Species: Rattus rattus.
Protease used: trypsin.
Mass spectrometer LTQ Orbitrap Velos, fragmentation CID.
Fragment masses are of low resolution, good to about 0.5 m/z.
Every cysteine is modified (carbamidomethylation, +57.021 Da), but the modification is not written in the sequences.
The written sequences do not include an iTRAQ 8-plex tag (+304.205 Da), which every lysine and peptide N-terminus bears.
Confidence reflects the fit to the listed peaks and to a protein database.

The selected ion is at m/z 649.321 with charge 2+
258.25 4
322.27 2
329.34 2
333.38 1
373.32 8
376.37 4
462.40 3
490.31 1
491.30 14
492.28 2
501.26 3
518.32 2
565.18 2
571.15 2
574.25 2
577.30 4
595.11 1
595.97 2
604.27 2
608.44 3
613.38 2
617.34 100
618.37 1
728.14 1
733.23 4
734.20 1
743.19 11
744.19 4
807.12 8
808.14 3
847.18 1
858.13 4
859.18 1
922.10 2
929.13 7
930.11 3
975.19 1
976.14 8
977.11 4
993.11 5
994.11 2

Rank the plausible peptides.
{"ADLENEM[Oxidation]R": "99%"}

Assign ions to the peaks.
807.12 (y6), 922.10 (y7), 491.30 (b2), 733.23 (b4), 976.14 (b6), 492.28 (b2 isotope), 734.20 (b4 isotope), 808.14 (y6 isotope), 977.11 (b6 isotope)

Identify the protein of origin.
GTP-binding protein 4 (Gtpbp4, Q99P77, Rattus norvegicus), residues 519 to 526; number of other genes with the same peptide: 1.

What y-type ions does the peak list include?
y6 and y7.